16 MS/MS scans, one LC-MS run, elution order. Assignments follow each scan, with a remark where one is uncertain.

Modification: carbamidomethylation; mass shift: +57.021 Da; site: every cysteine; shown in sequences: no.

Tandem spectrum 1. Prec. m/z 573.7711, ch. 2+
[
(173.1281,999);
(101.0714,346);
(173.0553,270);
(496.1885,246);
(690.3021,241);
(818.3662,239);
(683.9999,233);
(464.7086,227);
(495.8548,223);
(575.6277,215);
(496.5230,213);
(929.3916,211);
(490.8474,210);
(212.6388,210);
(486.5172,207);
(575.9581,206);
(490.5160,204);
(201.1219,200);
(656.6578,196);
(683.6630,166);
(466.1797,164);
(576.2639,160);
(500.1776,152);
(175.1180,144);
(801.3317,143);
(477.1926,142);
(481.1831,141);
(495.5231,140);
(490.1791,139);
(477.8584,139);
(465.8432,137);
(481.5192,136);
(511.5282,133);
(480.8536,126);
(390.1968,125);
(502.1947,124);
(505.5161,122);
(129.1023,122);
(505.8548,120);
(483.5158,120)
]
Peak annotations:
y3 390.1968
y5 576.2639
y6 690.3021
y7 818.3662
b2 201.1219
y1-H2O 129.1023
y7-NH3 801.3317
y8-NH3 929.3916
y8-H2O^2 464.7086
a2 173.1281
immonium Q 101.0714
Shortlist:
1) SLQQNADNEK: 0.90
Molecular formula: C45H75N15O20
Monoisotopic mass: 1145.5313 Da
Bonds covered: 5 of 9
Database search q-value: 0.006
Measured neutral mass: 1145.528 Da

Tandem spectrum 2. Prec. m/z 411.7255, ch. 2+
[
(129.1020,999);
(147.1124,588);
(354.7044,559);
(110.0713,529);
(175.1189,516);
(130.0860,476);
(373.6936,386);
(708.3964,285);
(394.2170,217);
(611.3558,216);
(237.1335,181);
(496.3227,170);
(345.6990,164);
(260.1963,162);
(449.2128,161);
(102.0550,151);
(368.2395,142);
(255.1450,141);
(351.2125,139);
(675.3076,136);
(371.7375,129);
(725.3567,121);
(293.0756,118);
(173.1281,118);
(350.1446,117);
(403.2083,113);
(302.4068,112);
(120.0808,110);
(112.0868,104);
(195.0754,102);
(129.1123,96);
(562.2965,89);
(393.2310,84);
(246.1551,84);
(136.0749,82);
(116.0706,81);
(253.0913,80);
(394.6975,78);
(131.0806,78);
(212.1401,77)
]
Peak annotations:
y1 147.1124
y2 260.1963
y4 496.3227
y6 708.3964
y6^2 354.7044
y1-H2O 129.1020
y1-NH3 130.0860
y6-H2O^2 345.6990
b2-NH3 195.0754
parent-NH3^2 403.2083
internal HV 237.1335
internal DH 253.0913
internal PDH 350.1446
internal PDHV 449.2128
internal PDHVL 562.2965
immonium H 110.0713
Shortlist:
1) NPDHVLK: 0.95
Molecular formula: C36H59N11O11
Monoisotopic mass: 821.4396 Da
Bonds covered: 4 of 6
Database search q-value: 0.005
Measured neutral mass: 821.436 Da

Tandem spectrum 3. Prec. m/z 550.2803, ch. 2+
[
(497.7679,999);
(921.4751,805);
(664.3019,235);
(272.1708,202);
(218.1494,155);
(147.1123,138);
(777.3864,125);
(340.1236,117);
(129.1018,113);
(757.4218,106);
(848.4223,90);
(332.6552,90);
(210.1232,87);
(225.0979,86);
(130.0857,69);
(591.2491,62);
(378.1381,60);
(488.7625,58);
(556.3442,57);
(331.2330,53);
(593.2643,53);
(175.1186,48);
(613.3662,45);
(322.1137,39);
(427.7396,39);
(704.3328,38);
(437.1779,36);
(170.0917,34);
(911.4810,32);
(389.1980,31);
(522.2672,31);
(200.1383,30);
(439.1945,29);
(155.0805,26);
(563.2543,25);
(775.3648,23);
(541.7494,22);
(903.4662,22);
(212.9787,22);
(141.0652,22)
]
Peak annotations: nothing assigned
Shortlist: no peptide assigned
Measured neutral mass: 1098.546 Da

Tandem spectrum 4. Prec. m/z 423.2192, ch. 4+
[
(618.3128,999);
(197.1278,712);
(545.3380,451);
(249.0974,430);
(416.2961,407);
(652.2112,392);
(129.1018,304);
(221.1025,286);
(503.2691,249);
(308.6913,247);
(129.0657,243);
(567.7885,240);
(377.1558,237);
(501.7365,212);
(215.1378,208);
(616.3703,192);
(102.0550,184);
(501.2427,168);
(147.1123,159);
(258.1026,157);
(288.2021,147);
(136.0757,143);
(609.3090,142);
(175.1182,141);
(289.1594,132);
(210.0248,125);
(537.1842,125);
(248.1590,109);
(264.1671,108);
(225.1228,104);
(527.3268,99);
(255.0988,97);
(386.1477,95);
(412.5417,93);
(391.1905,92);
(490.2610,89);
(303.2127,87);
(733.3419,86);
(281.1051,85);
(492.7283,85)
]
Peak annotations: nothing assigned
Shortlist: no reliable match
Measured neutral mass: 1688.848 Da

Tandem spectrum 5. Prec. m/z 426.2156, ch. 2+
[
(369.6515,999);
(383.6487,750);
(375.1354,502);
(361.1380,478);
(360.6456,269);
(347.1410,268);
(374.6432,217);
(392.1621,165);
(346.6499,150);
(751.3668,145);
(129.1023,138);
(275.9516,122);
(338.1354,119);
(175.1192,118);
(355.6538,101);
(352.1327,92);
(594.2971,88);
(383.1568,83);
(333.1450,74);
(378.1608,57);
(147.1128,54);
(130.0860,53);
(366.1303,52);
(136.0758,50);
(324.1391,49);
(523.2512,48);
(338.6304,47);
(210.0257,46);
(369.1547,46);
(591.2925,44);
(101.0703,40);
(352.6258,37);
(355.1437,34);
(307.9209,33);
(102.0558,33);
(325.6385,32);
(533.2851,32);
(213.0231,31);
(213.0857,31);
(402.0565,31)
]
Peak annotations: nothing assigned
Shortlist: unassigned
Measured neutral mass: 850.417 Da

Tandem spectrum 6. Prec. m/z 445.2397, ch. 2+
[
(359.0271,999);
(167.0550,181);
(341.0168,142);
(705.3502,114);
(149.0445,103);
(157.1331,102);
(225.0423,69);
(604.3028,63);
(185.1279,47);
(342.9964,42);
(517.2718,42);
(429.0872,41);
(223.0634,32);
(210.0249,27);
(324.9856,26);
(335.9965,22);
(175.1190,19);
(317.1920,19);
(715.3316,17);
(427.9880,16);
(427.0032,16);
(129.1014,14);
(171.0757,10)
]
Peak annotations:
y1 175.1190
y3 317.1920
y5 517.2718
y6 604.3028
y7 705.3502
b2 185.1279
a2 157.1331
Shortlist:
1) ALTSAEAAR: 0.95
Molecular formula: C36H64N12O14
Monoisotopic mass: 888.4665 Da
Bonds covered: 5 of 8
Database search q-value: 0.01
Source protein: Transmembrane protein 240 (Tmem240, A0ABK0LHR1)
Measured neutral mass: 888.465 Da

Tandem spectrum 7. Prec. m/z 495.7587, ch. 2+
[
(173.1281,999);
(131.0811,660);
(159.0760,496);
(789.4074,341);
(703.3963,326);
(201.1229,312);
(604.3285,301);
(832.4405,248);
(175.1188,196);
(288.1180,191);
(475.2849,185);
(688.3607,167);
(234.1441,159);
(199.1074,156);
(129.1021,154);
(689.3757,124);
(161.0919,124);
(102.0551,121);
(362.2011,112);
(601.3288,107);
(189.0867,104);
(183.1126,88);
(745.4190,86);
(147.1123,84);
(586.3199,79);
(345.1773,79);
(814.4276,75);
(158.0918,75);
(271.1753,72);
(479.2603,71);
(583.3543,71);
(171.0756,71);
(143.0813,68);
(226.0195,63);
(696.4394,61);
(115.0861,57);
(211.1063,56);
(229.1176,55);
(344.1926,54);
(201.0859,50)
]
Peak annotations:
y1 147.1123
y2 234.1441
y3 362.2011
y4 475.2849
y5 604.3285
y6 703.3963
y7 832.4405
b2 159.0760
b3 288.1180
y1-H2O 129.1021
y3-H2O 344.1926
y3-NH3 345.1773
y5-H2O 586.3199
y7-H2O 814.4276
a2 131.0811
internal AE 201.0859
internal EV-CO 201.1229
internal EV-H2O 211.1063
internal EV 229.1176
immonium E 102.0551
Shortlist:
1) SAEVELQSK: 0.99
Molecular formula: C41H71N11O17
Monoisotopic mass: 989.5029 Da
Bonds covered: 7 of 8
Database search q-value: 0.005
Measured neutral mass: 989.503 Da

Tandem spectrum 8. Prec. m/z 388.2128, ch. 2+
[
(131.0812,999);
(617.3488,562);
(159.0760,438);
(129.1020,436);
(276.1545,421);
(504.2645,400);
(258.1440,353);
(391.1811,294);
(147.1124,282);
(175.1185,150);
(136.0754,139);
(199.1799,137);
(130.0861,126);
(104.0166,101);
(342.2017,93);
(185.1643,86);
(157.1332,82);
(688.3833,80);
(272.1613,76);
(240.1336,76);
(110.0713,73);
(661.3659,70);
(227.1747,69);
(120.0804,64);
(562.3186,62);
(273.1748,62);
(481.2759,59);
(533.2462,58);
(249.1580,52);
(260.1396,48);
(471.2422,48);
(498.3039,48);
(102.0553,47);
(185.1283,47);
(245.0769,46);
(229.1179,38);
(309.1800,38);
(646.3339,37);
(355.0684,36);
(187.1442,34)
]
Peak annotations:
y1 147.1124
y2 276.1545
y3 391.1811
y4 504.2645
y5 617.3488
y5^2 309.1800
y6 688.3833
b2 159.0760
b3 272.1613
y1-H2O 129.1020
y1-NH3 130.0861
y2-H2O 258.1440
a2 131.0812
internal AL-CO 157.1332
internal AL 185.1283
internal LL-CO 199.1799
internal LL 227.1747
internal LD 229.1179
internal DE 245.0769
internal LLD 342.2017
internal LLDE 471.2422
immonium E 102.0553
Shortlist:
1) SALLDEK: 0.95
Molecular formula: C33H58N8O13
Monoisotopic mass: 774.4123 Da
Bonds covered: 6 of 6
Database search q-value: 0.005
Measured neutral mass: 774.411 Da

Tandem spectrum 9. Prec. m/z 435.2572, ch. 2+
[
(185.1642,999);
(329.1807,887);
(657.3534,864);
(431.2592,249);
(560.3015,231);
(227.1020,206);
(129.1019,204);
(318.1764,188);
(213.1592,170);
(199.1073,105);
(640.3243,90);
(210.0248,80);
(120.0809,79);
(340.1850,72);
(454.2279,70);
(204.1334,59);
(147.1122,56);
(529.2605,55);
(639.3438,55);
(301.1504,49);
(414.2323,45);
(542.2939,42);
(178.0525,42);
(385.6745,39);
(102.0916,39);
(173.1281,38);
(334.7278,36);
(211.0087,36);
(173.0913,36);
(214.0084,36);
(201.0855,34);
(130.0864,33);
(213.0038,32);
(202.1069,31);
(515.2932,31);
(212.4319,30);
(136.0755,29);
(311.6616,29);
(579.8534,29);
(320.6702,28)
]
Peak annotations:
y1 147.1122
y2 204.1334
y3 318.1764
y4 431.2592
y5 560.3015
y6 657.3534
y6^2 329.1807
b2 213.1592
y1-H2O 129.1019
y1-NH3 130.0864
y3-NH3 301.1504
y4-NH3 414.2323
y5-H2O 542.2939
y6-H2O 639.3438
y6-NH3 640.3243
y6-NH3^2 320.6702
a2 185.1642
internal PE-CO 199.1073
internal PE 227.1020
internal IPE 340.1850
internal PELN 454.2279
Shortlist:
1) VIPELNGK: 0.98
Molecular formula: C39H68N10O12
Monoisotopic mass: 868.5018 Da
Bonds covered: 6 of 7
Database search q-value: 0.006
Measured neutral mass: 868.500 Da

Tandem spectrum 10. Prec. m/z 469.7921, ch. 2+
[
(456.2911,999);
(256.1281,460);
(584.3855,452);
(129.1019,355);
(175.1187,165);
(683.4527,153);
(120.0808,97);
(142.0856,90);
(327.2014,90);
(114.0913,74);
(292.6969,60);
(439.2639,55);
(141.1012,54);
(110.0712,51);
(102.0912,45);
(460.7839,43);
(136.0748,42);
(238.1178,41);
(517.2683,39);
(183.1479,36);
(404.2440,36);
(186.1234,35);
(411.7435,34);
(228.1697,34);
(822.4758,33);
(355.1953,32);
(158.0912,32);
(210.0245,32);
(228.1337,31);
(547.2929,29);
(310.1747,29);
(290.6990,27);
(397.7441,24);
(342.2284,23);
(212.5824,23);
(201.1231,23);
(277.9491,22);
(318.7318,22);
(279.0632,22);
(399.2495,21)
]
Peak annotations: nothing assigned
Shortlist: none found
Measured neutral mass: 937.570 Da

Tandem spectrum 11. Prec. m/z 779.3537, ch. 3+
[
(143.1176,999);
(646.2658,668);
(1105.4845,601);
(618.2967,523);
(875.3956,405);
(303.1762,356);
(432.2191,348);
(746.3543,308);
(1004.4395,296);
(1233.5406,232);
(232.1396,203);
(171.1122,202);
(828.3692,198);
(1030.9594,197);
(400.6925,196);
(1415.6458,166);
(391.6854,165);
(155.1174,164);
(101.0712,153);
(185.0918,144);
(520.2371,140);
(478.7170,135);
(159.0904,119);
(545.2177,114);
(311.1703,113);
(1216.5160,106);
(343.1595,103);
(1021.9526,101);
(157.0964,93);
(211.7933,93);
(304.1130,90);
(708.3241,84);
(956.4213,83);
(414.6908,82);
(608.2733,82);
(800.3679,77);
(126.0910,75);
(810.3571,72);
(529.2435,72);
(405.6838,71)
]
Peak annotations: nothing assigned
Shortlist: no confident match
Measured neutral mass: 2335.039 Da

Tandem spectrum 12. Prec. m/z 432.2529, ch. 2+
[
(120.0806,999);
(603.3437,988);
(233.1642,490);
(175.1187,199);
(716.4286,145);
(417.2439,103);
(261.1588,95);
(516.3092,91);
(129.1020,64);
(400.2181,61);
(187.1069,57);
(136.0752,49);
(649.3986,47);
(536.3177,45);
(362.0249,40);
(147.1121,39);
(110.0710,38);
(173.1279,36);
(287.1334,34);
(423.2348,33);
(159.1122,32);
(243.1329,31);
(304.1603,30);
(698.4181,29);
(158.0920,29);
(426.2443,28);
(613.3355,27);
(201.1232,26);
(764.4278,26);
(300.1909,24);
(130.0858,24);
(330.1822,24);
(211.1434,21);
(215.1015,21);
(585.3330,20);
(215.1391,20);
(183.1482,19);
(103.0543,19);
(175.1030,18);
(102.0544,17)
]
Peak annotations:
y1 175.1187
y2 304.1603
y3 417.2439
y4 516.3092
y5 603.3437
y6 716.4286
b2 261.1588
y1-NH3 158.0920
y2-NH3 287.1334
y3-NH3 400.2181
y5-H2O 585.3330
y6-H2O 698.4181
b3-H2O 330.1822
a2 233.1642
internal SV-CO 159.1122
internal LS-CO 173.1279
internal SV 187.1069
internal LS 201.1232
internal LE-CO 215.1391
internal LE 243.1329
internal LSV 300.1909
immonium E 102.0544
immonium F 120.0806
Shortlist:
1) FLSVLER: 0.95
Molecular formula: C40H66N10O11
Monoisotopic mass: 862.4913 Da
Bonds covered: 6 of 6
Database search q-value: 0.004
Measured neutral mass: 862.491 Da

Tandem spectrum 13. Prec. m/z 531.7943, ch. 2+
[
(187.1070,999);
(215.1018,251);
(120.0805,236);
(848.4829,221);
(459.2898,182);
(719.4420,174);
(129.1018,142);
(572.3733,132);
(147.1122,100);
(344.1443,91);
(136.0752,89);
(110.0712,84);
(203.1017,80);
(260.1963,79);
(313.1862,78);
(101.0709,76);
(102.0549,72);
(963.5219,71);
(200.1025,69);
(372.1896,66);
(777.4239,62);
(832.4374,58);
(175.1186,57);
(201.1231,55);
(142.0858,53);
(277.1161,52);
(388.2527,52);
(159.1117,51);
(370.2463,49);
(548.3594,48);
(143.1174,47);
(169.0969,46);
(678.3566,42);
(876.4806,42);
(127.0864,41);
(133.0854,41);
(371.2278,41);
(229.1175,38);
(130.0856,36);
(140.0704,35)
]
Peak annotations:
y1 147.1122
y2 260.1963
y3 388.2527
y4 459.2898
y5 572.3733
y6 719.4420
y7 848.4829
b2 215.1018
b3 344.1443
y1-H2O 129.1018
y1-NH3 130.0856
y3-H2O 370.2463
y3-NH3 371.2278
a2 187.1070
internal AQ 200.1025
internal VE-CO 201.1231
internal VE 229.1175
internal EF 277.1161
internal LAQ 313.1862
immonium Q 101.0709
immonium E 102.0549
immonium F 120.0805
Shortlist:
1) DVEFLAQLK: 0.98
Molecular formula: C49H79N11O15
Monoisotopic mass: 1061.5757 Da
Bonds covered: 7 of 8
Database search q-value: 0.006
Measured neutral mass: 1061.574 Da

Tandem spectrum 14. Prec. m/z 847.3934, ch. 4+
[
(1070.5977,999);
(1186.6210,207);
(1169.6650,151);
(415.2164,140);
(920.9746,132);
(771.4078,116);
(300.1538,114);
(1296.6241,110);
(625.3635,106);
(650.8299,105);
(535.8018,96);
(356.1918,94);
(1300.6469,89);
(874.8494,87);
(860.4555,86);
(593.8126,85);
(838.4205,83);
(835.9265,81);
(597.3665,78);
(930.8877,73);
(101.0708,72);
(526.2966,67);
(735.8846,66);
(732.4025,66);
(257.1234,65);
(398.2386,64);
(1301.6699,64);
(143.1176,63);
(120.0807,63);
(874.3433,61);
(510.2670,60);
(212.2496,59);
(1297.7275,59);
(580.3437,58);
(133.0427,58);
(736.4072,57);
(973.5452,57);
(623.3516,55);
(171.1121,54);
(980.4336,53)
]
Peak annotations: nothing assigned
Shortlist: unassigned
Measured neutral mass: 3385.544 Da

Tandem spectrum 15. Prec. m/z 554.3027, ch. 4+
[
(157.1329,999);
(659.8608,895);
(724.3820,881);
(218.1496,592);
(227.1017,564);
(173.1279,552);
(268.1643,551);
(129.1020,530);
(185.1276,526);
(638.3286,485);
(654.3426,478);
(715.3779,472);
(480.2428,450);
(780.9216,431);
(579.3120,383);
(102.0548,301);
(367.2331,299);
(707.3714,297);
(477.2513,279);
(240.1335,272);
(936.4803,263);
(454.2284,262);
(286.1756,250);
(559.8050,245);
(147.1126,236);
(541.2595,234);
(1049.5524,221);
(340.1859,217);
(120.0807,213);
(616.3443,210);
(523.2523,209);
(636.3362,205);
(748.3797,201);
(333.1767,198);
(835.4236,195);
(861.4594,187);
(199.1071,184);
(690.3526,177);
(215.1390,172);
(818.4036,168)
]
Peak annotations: nothing assigned
Shortlist: no confident match
Measured neutral mass: 2213.182 Da
Several fragments fit a peptide of similar m/z: ALTVPELTQQVFDAK (3+, m/z 553.97): y1 147.1126, b2 185.1276, y2 218.1496, b3 286.1756, y3 333.1767, y4 480.2428, y5 579.3120, y6 707.3714, y7 835.4236, y8 936.4803, y9 1049.5524

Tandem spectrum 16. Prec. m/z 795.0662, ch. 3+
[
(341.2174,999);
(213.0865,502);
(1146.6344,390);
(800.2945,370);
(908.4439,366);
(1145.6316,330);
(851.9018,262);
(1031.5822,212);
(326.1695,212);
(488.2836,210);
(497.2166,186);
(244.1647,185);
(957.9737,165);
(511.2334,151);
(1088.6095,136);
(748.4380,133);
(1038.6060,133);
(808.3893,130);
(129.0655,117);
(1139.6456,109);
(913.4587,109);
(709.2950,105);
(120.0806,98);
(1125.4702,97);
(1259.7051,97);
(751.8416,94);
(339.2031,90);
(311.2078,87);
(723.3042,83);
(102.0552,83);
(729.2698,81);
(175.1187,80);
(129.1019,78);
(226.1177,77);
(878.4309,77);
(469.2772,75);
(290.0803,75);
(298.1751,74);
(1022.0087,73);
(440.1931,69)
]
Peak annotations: nothing assigned
Shortlist: no reliable match
Measured neutral mass: 2382.177 Da

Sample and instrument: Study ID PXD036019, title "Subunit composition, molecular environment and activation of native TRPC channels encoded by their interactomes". Species listed for the study: Mus musculus and Rattus norvegicus. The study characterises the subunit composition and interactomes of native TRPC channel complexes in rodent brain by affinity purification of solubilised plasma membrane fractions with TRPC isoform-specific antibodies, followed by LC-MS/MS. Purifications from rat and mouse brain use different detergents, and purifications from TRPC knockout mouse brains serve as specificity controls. Experimental condition: material: brain plasma membrane-enriched fraction; genotype: TRPC1 knockout; treatment: affinity purification with anti-TRPC1 antibodies (1A+1B); extract: solubilised in ComplexioLyte CL-91. Proteins were cut into peptides with trypsin.